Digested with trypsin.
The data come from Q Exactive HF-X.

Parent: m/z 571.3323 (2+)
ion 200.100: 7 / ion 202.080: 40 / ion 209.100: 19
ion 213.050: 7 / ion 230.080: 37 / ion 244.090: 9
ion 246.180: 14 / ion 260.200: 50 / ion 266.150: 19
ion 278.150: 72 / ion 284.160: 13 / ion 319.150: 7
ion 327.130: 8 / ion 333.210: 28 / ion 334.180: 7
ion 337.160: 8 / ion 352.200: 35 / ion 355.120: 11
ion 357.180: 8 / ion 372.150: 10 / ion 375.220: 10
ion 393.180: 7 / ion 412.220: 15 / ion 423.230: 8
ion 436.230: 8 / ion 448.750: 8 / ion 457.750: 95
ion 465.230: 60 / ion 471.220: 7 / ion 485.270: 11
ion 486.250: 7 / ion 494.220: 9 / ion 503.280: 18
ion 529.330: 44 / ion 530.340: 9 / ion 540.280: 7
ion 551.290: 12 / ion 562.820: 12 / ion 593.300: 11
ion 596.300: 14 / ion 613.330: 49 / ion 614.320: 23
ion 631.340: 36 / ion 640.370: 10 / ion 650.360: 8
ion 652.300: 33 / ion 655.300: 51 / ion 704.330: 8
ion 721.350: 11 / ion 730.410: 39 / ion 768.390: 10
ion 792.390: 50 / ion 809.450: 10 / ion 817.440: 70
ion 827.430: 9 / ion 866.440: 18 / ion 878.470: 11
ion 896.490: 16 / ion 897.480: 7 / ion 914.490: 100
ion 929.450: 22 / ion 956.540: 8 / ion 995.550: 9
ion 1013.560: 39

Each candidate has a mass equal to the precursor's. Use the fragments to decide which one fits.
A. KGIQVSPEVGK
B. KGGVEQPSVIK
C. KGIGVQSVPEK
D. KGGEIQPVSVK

Best fit: D

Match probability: 99%
Identified fragments: 246.180 = y_2, 333.210 = y_3, 529.330 = y_5, 956.540 = y_9, 1013.560 = y_10, 485.270 = b_5, 613.330 = b_6, 809.450 = b_8, 896.490 = b_9, 448.750 = b_9(2+), 995.550 = b_10, 640.370 = y_6-17, 596.300 = b_6-17, 878.470 = b_9-18, 562.820 = prec-17(2+)